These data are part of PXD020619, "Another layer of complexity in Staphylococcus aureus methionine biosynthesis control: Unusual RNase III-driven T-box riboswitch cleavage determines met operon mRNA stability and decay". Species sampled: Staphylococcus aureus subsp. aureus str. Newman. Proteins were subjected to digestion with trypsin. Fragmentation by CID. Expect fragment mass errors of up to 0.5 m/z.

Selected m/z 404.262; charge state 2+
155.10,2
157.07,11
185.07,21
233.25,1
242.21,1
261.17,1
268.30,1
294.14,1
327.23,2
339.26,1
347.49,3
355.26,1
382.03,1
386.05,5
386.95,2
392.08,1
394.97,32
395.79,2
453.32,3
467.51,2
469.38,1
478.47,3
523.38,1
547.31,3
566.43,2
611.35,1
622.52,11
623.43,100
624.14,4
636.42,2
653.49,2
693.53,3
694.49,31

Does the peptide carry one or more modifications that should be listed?
Yes, this peptide has a heavy SILAC label on K8.

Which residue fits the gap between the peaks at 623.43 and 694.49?
Subtraction gives 71.06, which matches the residue mass of alanine (A) (71.04).

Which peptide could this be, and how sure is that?
* IAGLNAIK(+8.01), 99%

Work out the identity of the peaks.
453.32	y4
623.43	y6
694.49	y7
185.07	b2
653.49	b7
157.07	a2
394.97	p-H2O²⁺

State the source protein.
Ribulose-phosphate 3-epimerase (rpe, A0A0H3K7Q8), residues 155 to 162.

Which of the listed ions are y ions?
y4, y6 and y7.